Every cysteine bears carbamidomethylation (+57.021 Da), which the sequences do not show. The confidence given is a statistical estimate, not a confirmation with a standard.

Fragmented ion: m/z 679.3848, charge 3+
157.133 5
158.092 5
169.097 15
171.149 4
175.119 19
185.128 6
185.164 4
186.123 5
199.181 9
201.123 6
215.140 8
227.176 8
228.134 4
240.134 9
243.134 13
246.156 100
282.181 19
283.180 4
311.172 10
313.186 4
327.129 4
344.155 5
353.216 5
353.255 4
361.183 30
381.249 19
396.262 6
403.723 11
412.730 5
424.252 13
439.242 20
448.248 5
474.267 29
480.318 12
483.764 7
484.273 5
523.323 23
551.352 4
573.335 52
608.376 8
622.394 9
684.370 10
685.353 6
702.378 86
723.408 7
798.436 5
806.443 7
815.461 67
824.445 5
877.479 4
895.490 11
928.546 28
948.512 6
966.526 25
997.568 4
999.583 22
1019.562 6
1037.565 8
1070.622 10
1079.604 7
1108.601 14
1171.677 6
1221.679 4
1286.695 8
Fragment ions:
- y1 +R, 175.119
- y2 +A, 246.156
- y3 +D, 361.183
- y4 +L, 474.267
- y5 +V, 573.335
- y6 +E, 702.378
- y7 +L, 815.461
- y8 +L, 928.546
- y9 +A, 999.583
- y10 +A, 1070.622
- y11 +T, 1171.677
- y12 +D, 1286.695
- b3 +AAP, 240.134
- b4 +A, 311.172
- b5 +L, 424.252
- b6 +V, 523.323
- b7 +V, 622.394
- b10 +QDT, 966.526
- b11 +A, 1037.565
- b12 +A, 1108.601
- b13 +L, 1221.679
- y1-NH3, 158.092
- y3-NH3, 344.155
- y6-H2O, 684.370
- y6-NH3, 685.353
- y7-NH3, 798.436
- b10-H2O, 948.512
- a5, 396.262
- internal AL-CO, 157.133
- internal AP, 169.097
- internal AL, 185.128
- internal LL-CO, 199.181
- internal LE-CO, 215.140
- internal LL, 227.176
- internal VQ, 228.134
- internal LE, 243.134
- internal PAL, 282.181
- internal APAL, 353.216
- internal PALV, 381.249
- internal PALVV, 480.318
- internal PALVVQ, 608.376
Rank 1: AAPALVVQDTAALLEVLDAR
Assignment confidence: firm, 99%
Runners-up: nothing close
PTMs: none | Formula: C90H154N24O29 | Bonds covered: 17 of 19 | Protein match: Carboxymethylenebutenolidase (FRAAL0697, Q0RST8) | Position in protein: 97-116 | Order not shown by the fragments: A1-P3

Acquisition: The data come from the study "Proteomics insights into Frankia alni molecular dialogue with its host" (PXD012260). Source organism: Frankia alni ACN14a. Proteomic profiling of the nitrogen-fixing actinobacterium Frankia alni ACN14a to define proteins involved in its molecular dialogue with its actinorhizal plant host. Experimental condition: strain: ACN14a. The proteins had been digested by trypsin. MS/MS acquired on Q Exactive.